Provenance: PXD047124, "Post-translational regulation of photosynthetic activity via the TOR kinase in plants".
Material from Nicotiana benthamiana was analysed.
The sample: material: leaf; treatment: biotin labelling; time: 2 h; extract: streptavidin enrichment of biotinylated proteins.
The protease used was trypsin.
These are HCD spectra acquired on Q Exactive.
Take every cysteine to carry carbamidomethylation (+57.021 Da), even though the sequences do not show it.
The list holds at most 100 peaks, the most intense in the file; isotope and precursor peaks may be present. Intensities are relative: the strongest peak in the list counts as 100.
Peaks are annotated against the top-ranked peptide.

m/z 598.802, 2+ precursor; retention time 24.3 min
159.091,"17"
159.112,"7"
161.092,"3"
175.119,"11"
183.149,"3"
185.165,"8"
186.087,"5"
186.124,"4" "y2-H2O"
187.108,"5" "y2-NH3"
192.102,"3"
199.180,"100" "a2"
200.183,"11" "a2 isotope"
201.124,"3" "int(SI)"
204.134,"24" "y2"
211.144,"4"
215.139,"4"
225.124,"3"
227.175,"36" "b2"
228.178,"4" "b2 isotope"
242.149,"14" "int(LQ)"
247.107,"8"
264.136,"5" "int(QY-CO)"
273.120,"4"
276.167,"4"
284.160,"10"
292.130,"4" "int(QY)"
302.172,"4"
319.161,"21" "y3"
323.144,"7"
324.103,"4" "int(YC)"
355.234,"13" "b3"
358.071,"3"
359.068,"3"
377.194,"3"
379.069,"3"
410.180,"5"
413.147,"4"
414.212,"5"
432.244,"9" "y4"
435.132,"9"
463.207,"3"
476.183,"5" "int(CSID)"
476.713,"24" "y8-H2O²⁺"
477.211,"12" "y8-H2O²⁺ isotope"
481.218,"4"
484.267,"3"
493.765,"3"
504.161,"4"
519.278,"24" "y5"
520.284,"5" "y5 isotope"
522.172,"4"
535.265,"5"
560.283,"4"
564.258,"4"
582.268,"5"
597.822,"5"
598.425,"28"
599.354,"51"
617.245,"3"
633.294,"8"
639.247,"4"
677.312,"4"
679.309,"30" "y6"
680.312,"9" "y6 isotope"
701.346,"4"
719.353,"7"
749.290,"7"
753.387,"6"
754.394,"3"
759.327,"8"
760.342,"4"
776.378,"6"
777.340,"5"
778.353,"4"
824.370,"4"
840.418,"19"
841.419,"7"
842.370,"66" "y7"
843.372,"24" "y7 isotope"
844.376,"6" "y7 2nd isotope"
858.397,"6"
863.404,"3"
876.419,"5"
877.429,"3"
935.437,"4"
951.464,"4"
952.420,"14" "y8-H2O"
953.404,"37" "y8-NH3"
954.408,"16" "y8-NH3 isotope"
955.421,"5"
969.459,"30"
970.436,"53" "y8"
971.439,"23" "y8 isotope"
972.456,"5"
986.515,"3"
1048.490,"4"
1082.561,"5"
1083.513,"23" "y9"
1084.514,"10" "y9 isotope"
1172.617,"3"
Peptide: ILQYCSIDGK
Est. probability: 99%
Molecular formula: C52H85N13O17S
Matched intensity: 59%
Observed mass: 1195.589 Da
Residues whose order the peaks leave open: G9-K10